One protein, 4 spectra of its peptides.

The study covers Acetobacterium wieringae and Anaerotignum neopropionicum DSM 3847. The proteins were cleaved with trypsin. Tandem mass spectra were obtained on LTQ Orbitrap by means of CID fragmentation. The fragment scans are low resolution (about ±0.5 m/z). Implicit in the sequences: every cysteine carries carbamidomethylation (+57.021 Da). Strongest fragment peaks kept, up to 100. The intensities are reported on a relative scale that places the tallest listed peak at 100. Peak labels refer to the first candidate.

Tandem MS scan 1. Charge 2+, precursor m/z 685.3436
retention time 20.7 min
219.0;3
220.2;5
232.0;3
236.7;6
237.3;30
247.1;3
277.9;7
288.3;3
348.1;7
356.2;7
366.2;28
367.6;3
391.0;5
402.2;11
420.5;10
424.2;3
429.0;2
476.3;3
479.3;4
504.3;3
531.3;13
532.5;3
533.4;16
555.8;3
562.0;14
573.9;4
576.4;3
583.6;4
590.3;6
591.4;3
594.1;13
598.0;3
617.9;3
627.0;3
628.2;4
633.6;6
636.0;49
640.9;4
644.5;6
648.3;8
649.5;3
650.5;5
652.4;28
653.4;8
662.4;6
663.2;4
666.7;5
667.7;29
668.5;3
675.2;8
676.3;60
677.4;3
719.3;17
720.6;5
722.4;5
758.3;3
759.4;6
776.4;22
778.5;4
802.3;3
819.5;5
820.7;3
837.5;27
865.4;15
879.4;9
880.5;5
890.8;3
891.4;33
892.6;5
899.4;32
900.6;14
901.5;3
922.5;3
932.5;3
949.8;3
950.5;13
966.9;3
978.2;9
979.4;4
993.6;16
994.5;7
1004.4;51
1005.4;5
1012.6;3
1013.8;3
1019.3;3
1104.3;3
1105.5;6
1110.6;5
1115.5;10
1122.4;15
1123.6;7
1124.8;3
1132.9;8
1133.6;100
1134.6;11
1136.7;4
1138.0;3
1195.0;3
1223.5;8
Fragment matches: y3 at 420.5; y4 at 533.4; y5 at 648.3; y6 at 776.4; y7 at 891.4; y8 at 1004.4; y9 at 1133.6; y10++ at 636.0; b2 at 237.3; b3 at 366.2; b4 at 479.3; b6 at 722.4; b7 at 837.5; b8 at 950.5; b9 at 1110.6; b10 at 1223.5; y3-H2O at 402.2; y6-NH3 at 759.4; y9-H2O at 1115.5; b3-H2O at 348.1; b7-H2O at 819.5; b8-H2O at 932.5; a8 at 922.5; prec-H2O++ at 676.3; y7 iso1 at 892.6; y8 iso1 at 1005.4; y9 iso1 at 1134.6
Leading candidate: VHEIDQDICIK - 99%

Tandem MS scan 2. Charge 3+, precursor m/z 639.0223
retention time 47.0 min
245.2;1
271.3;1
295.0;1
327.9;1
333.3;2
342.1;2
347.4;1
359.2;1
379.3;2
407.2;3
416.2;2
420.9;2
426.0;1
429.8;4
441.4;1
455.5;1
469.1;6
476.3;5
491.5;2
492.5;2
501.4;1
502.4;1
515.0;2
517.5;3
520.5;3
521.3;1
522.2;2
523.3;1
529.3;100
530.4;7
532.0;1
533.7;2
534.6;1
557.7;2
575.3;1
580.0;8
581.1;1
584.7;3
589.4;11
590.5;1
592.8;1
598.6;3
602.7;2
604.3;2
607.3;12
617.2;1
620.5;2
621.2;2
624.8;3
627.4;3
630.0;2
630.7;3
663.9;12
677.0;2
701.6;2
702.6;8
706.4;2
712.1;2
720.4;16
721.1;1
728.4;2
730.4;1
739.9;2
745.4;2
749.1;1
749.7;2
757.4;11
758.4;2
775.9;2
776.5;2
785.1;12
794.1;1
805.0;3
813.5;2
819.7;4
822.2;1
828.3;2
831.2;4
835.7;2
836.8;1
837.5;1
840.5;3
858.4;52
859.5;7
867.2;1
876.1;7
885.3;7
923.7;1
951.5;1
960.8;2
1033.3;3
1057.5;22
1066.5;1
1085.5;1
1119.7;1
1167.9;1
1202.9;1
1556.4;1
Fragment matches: y4 at 476.3; y5 at 589.4; y7++ at 416.2; y9 at 1057.5; y9++ at 529.3; y10++ at 580.0; b7 at 858.4; b7++ at 429.8; b10++ at 607.3; b11++ at 663.9; b12++ at 720.4; b13++ at 785.1; y7-H2O at 813.5; y14-H2O++ at 805.0; b7-H2O at 840.5; b15-H2O++ at 876.1; b6 or y13++ at 757.4; y5 iso1 at 590.5; b7 iso1 at 859.5
Leading candidate: KCLLELTPEEIIETVK - 99%

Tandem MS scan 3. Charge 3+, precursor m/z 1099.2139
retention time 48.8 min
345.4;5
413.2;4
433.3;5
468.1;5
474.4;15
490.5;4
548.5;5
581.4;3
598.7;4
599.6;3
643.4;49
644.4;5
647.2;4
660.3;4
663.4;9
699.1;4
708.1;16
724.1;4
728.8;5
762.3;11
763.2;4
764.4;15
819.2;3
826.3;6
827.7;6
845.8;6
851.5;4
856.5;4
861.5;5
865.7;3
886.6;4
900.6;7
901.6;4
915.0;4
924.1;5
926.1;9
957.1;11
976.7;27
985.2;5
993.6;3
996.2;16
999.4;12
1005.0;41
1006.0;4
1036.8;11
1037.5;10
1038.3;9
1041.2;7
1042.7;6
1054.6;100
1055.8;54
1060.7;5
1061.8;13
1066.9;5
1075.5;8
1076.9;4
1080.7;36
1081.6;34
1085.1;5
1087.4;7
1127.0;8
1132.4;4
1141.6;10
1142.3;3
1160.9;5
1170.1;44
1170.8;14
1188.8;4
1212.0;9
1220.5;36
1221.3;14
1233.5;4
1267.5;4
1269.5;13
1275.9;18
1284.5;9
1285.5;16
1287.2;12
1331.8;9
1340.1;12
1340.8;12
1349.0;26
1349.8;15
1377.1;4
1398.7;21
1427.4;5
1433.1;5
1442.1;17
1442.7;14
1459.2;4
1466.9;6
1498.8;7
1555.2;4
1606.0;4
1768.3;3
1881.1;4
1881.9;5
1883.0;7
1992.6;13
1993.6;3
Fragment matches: y4 at 433.3; y5 at 548.5; y6 at 663.4; y7 at 762.3; y8 at 861.5; y10 at 1075.5; y11 at 1188.8; y12 at 1285.5; y12++ at 643.4; y14++ at 764.4; y16++ at 926.1; y17++ at 976.7; y18++ at 1005.0; y19++ at 1061.8; y20++ at 1141.6; y21++ at 1170.1; y22++ at 1220.5; y23++ at 1284.5; y24++ at 1349.0; y25++ at 1398.7; y26++ at 1442.1; y27++ at 1498.8; y29+++ at 1080.7; b4 at 413.2; b8 at 856.5; b19++ at 1054.6; y23-H2O++ at 1275.9; y24-H2O++ at 1340.1; b6-H2O at 581.4; b12-H2O at 1269.5; y13++ or y19+++ at 708.1; y22-H2O++ or y22-NH3++ at 1212.0; y7 iso1 at 763.2
Leading candidate: GLELSVEQTGCIGTCYLEPIVDVVDDTGKK - 99%

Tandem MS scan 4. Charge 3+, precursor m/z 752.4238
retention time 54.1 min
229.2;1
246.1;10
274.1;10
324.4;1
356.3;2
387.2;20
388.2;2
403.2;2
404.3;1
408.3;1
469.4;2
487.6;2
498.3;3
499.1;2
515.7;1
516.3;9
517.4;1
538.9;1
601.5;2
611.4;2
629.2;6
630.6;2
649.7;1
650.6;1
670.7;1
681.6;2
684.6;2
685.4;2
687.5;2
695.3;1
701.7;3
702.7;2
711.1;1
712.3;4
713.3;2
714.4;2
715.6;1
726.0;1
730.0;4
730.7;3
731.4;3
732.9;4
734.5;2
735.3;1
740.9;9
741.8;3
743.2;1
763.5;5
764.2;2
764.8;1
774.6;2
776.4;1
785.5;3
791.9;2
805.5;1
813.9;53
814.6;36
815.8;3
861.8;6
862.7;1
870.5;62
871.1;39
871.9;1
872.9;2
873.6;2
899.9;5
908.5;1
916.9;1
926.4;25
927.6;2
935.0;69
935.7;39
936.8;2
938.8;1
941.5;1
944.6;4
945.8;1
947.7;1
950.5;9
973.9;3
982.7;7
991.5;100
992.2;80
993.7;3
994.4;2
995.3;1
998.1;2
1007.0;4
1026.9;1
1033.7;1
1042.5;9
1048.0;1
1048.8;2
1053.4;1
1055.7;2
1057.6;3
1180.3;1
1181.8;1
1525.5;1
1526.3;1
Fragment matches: y9 at 944.6; y10 at 1057.6; y14++ at 763.5; y15++ at 813.9; y16++ at 870.5; y18++ at 991.5; b2 at 274.1; b3 at 387.2; b4 at 516.3; b5 at 629.2; y18-H2O++ at 982.7; b4-H2O at 498.3; a2 at 246.1; y17++ or b16++ at 935.0; b4 iso1 at 517.4
Leading candidate: CLLELTPEEIIETVKVAGLK - 99%

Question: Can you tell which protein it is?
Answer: NADH-quinone oxidoreductase subunit NuoF (FXB42_01830, A0A5D0WX77, Acetobacterium wieringae).

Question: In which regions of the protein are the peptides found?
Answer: GLELSVEQTGCIGTCYLEPIVDVVDDTGKK (31-60), KCLLELTPEEIIETVK (131-146), CLLELTPEEIIETVKVAGLK (132-151), VHEIDQDICIK (557-567).

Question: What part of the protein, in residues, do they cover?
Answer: Of 583 residues, they cover 62 (11%).